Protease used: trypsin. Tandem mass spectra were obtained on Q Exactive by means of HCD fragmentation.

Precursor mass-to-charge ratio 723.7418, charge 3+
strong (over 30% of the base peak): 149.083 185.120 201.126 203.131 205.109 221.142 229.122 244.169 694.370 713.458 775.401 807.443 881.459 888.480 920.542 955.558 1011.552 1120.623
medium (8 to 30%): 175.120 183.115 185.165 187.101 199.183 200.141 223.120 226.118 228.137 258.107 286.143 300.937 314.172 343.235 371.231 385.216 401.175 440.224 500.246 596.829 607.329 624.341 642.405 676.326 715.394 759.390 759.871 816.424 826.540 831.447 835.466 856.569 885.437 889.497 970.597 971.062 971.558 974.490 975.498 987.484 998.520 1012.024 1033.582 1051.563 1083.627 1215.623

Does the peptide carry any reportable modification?
No, none to report.

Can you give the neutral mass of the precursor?
2168.204 Da, which is the difference m/z − 1.00728 multiplied by 3.

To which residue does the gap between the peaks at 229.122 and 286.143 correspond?
The separation is 57.021, consistent with glycine (G) at residue mass 57.021.

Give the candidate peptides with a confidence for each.
LDGDVLMKDVQEIATVVVPK (99%)

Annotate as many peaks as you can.
ion	m/z
y2	244.169
y3	343.235
y7	713.458
y8	826.540
y10	1083.627
y15(2+)	835.466
b2	229.122
b3	286.143
b4	401.175
b9	987.484
b19(2+)	1012.024
a2	201.126
int. EIA	314.172
int. ATVV	371.231

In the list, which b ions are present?
b2, b3, b4, b9 and b19.

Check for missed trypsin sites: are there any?
1 (after K8).

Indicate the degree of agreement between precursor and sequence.
Calculated m/z: 723.7327; error: +12.6 ppm.

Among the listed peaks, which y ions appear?
y2, y3, y7, y8, y10 and y15.